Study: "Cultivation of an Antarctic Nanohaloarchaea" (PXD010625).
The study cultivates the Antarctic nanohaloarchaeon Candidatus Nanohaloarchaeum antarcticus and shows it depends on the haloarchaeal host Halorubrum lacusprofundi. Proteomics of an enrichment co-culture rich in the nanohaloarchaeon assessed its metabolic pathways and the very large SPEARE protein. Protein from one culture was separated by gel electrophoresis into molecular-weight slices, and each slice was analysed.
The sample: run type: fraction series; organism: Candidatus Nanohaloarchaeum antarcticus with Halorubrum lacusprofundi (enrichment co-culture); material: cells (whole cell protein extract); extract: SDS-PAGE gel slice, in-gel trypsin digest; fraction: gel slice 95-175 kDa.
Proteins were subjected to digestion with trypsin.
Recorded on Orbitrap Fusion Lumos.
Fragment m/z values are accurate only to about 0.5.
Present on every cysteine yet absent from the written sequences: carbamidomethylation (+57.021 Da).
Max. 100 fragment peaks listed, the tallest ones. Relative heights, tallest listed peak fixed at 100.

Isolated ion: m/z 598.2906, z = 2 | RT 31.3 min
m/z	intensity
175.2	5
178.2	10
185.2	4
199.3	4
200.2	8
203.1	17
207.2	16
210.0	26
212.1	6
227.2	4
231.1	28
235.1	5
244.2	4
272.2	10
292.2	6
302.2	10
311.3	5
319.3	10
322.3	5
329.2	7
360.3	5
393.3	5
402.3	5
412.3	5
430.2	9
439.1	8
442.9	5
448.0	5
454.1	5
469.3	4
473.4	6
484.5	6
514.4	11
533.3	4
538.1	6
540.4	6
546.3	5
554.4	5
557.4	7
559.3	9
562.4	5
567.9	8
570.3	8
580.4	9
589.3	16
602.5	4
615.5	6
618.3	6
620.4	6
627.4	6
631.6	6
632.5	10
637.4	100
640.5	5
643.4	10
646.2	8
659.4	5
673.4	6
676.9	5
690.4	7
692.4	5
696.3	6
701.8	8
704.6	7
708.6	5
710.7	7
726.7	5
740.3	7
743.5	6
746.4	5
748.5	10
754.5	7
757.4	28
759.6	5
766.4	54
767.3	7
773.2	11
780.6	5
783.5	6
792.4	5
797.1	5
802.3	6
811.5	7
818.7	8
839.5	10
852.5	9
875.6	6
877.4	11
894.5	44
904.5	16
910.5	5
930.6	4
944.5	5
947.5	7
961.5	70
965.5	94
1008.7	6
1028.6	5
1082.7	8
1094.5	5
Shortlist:
1. AYGFNELEPR, 0.99
Modifications: none
Mass error: -0.2 ppm
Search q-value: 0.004
Measured neutral mass: 1194.567 Da
Residues whose order the peaks leave open: A1-Y2, L7-E8
Fragment matches:
961.5  y8
757.4  y6
207.2  a2
589.3  precursor-H2O++
904.5  y7
514.4  y4
272.2  y2
643.4  y5
292.2  b3
944.5  y8-NH3
175.2  y1
235.1  b2